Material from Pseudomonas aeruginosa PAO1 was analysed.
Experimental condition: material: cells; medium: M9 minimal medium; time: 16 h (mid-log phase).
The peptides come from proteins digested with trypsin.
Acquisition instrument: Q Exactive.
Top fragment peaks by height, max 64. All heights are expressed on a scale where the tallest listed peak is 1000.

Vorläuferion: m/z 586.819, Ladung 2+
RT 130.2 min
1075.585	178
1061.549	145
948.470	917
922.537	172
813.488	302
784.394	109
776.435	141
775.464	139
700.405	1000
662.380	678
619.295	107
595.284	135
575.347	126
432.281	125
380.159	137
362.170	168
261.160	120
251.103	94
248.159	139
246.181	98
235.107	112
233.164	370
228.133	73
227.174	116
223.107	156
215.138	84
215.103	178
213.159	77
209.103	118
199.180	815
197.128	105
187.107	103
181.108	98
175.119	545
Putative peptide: YSFISSTLVR [0.99]
Mods: none
Calculated mass: 1171.6237 Da
Backbone bonds with an ion: 5 of 9
Measured neutral mass: 1171.623 Da
What each peak is:
1075.585	178 = unknown
1061.549	145 = unknown
948.470	917 = unknown
922.537	172 = y8
813.488	302 = unknown
784.394	109 = unknown
776.435	141 = unknown
775.464	139 = y7
700.405	1000 = unknown
662.380	678 = y6
619.295	107 = unknown
595.284	135 = unknown
575.347	126 = y5
432.281	125 = unknown
380.159	137 = b3-H2O
362.170	168 = unknown
261.160	120 = unknown
251.103	94 = b2
248.159	139 = unknown
246.181	98 = unknown
235.107	112 = unknown
233.164	370 = unknown
228.133	73 = unknown
227.174	116 = unknown
223.107	156 = a2
215.138	84 = unknown
215.103	178 = unknown
213.159	77 = unknown
209.103	118 = unknown
199.180	815 = unknown
197.128	105 = unknown
187.107	103 = unknown
181.108	98 = unknown
175.119	545 = y1